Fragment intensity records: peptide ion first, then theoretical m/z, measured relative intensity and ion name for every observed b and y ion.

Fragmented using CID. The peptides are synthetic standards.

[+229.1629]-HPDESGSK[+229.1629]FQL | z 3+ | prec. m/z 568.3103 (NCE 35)
(260.160, 69) <y2+>
(290.158, 103) <b3++>
(354.679, 138) <b4++>
(367.229, 241) <b1+>
(398.195, 207) <b5++>
(407.229, 103) <y3+>
(426.706, 379) <b6++>
(454.774, 34) <y6++>
(470.222, 103) <b7++>
(498.290, 69) <y7++>
(579.309, 69) <b3+>
(648.851, 999) <b8++>
(668.851, 241) <y10++>
(708.351, 103) <b4+>
(722.385, 965) <b9++>
(764.487, 69) <y4+>
(786.415, 103) <b10++>
(795.383, 103) <b5+>
(851.519, 34) <y5+>
(852.405, 69) <b6+>
(908.540, 34) <y6+>

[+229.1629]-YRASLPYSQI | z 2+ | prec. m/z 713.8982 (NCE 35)
(260.160, 10) <y2+>
(347.193, 30) <y3+>
(393.234, 10) <b1+>
(410.748, 20) <b5++>
(459.274, 70) <b6++>
(510.256, 10) <y4+>
(540.806, 120) <b7++>
(549.335, 40) <b2+>
(584.322, 220) <b8++>
(607.309, 230) <y5+>
(620.372, 30) <b3+>
(648.351, 999) <b9++>
(707.404, 20) <b4+>
(820.488, 360) <b5+>
(1034.563, 20) <y9+>
(1080.604, 140) <b7+>
(1167.636, 100) <b8+>
(1295.695, 20) <b9+>

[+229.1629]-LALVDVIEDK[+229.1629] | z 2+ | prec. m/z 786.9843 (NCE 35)
(343.254, 281) <b1+>
(376.276, 56) <y1+>
(414.291, 438) <b2+>
(491.303, 11) <y2+>
(527.375, 561) <b3+>
(580.342, 11) <y8++>
(620.345, 34) <y3+>
(626.444, 370) <b4+>
(733.429, 225) <y4+>
(741.471, 999) <b5+>
(832.498, 831) <y5+>
(840.539, 168) <b6+>
(947.525, 584) <y6+>
(953.623, 11) <b7+>
(1046.593, 471) <y7+>
(1159.677, 292) <y8+>
(1230.714, 382) <y9+>

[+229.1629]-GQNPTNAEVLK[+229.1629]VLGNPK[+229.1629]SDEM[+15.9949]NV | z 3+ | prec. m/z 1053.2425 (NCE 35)
(529.293, 176) <b3+>
(805.967, 705) <b11++>
(841.437, 176) <b6+>
(855.501, 764) <b12++>
(912.474, 940) <b7+>
(940.554, 411) <b14++>
(953.029, 59) <y13++>
(997.575, 999) <b15++>
(1009.571, 118) <y14++>
(1041.516, 59) <b8+>
(1140.585, 118) <b9+>
(1164.577, 176) <y8+>
(1224.731, 59) <b17++>
(1253.669, 118) <b10+>
(1278.620, 59) <y9+>
(1315.217, 118) <y20++>
(1335.641, 176) <y10+>
(1372.239, 59) <y21++>
(1448.725, 118) <y11+>

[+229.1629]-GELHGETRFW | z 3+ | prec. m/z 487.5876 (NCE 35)
(205.097, 20) <y1+>
(287.192, 20) <b1+>
(333.692, 769) <b4++>
(352.166, 30) <y2+>
(362.203, 250) <b5++>
(416.234, 989) <b2+>
(426.724, 180) <b6++>
(466.722, 240) <y7++>
(477.248, 40) <b7++>
(508.267, 30) <y3+>
(523.264, 290) <y8++>
(529.318, 999) <b3+>
(555.299, 90) <b8++>
(609.314, 280) <y4+>
(628.833, 70) <b9++>
(666.377, 20) <b4+>
(738.357, 120) <y5+>
(795.378, 929) <y6+>
(932.437, 10) <y7+>

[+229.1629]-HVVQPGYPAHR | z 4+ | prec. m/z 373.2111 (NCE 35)
(156.593, 10) <y2++>
(175.119, 110) <y1+>
(233.652, 50) <b2++>
(240.638, 719) <y4++>
(266.473, 110) <y7+++>
(283.187, 280) <b3++>
(309.159, 20) <y8+++>
(312.178, 120) <y2+>
(322.169, 50) <y5++>
(342.182, 50) <y9+++>
(347.216, 659) <b4++>
(350.680, 60) <y6++>
(367.229, 100) <b1+>
(383.215, 130) <y3+>
(395.742, 20) <b5++>
(399.206, 749) <y7++>
(424.253, 999) <b6++>
(439.242, 10) <b10+++>
(463.236, 200) <y8++>
(466.298, 150) <b2+>
(480.268, 599) <y4+>
(505.785, 340) <b7++>
(512.770, 20) <y9++>
(562.304, 20) <y10++>
(565.366, 140) <b3+>
(589.830, 10) <b9++>
(643.331, 20) <y5+>
(693.424, 150) <b4+>
(700.353, 10) <y6+>

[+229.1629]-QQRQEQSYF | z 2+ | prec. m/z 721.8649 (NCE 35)
(329.150, 75) <y2+>
(358.229, 137) <b1+>
(385.727, 75) <b4++>
(416.182, 12) <y3+>
(450.248, 537) <b5++>
(479.225, 25) <y7++>
(486.287, 350) <b2+>
(514.278, 562) <b6++>
(543.254, 62) <y8++>
(544.240, 400) <y4+>
(557.794, 999) <b7++>
(639.325, 899) <b8++>
(642.388, 187) <b3+>
(673.283, 150) <y5+>
(770.447, 50) <b4+>
(801.341, 12) <y6+>
(899.490, 175) <b5+>
(957.442, 112) <y7+>
(1027.548, 112) <b6+>
(1085.501, 137) <y8+>
(1114.580, 87) <b7+>

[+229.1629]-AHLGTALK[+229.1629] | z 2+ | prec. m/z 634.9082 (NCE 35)
(301.207, 310) <b1+>
(304.690, 20) <b4++>
(331.226, 30) <y4++>
(376.276, 360) <y1+>
(390.732, 20) <b6++>
(416.279, 20) <y6++>
(438.266, 519) <b2+>
(447.274, 10) <b7++>
(484.808, 150) <y7++>
(489.360, 280) <y2+>
(551.350, 420) <b3+>
(560.397, 210) <y3+>
(608.372, 629) <b4+>
(661.445, 180) <y4+>
(709.419, 110) <b5+>
(718.466, 999) <y5+>
(780.457, 160) <b6+>
(831.550, 480) <y6+>
(893.541, 140) <b7+>
(968.609, 420) <y7+>

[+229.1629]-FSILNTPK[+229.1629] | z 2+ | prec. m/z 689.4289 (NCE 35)
(344.713, 100) <y4++>
(376.276, 500) <y1+>
(377.239, 320) <b1+>
(457.797, 30) <y6++>
(464.271, 370) <b2+>
(473.328, 999) <y2+>
(501.313, 10) <y7++>
(574.376, 200) <y3+>
(577.355, 509) <b3+>
(690.439, 250) <b4+>
(801.503, 490) <y5+>
(804.482, 370) <b5+>
(905.529, 430) <b6+>
(914.587, 150) <y6+>
(1001.619, 360) <y7+>
(1002.582, 290) <b7+>